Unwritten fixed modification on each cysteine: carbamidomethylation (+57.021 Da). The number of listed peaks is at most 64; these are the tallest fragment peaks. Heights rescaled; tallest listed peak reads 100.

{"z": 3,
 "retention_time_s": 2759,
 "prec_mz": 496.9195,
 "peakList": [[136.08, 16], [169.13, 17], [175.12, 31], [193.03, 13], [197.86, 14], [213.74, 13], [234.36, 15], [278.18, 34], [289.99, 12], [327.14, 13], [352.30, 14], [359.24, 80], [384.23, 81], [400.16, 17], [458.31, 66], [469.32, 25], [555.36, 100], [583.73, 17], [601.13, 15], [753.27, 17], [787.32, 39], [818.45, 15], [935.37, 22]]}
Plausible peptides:
1) NCLHFDFPVALR (high)
PTMs: only the fixed ones
Chemical formula: C68H101N19O17S
Share of listed intensity explained: 54%
Cleavages seen: 5 of 11
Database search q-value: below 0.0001
From protein: Proteasome activator BLM10 (BLM10, P43583)
Organism: Saccharomyces cerevisiae
What each peak is:
ion	m/z
y1	175.12
y5++	278.18
y3	359.24
internal HFD	400.16
y4	458.31
y5	555.36
b6	787.32

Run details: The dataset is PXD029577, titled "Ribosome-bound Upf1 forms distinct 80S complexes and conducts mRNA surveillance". Source species: Saccharomyces cerevisiae. Sample details: method: Orbitrap Fusion Lumos, C-terminal FLAG tag dataset. The peptides come from proteins digested with trypsin.